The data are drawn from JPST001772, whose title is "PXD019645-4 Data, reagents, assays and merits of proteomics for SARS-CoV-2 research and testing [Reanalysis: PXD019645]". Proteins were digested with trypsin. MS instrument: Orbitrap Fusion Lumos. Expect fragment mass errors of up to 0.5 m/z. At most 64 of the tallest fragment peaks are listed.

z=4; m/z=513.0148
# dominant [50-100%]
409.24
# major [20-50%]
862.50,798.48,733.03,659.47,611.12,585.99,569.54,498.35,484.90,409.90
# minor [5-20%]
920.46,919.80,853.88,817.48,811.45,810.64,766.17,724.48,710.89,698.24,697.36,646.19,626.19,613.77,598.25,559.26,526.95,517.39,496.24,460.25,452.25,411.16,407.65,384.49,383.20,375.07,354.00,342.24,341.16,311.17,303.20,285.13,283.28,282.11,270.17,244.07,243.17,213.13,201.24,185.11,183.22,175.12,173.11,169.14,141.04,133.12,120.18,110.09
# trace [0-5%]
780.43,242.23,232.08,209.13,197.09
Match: IPDQMFFHTDYRPLIR
How sure: 99%
Formula: C95H141N25O24S
Share of listed intensity explained: 48%
Measured neutral mass: 2048.030 Da
Residues the ladder does not order: Y11-R12
Matched peaks:
  110.09 immonium H
  120.18 immonium F
  175.12 y(1)
  183.22 a(2)
  201.24 y(3)²⁺
  270.17 y(2)-H2O
  383.20 y(3)-H2O
  409.24 y(6)²⁺
  498.35 y(4)
  517.39 y(8)²⁺
  559.26 b(9)²⁺
  585.99 y(9)²⁺
  613.77 y(14)³⁺
  646.19 y(15)³⁺
  659.47 y(10)²⁺
  733.03 y(11)²⁺
  798.48 y(12)²⁺
  817.48 y(6)
  862.50 y(13)²⁺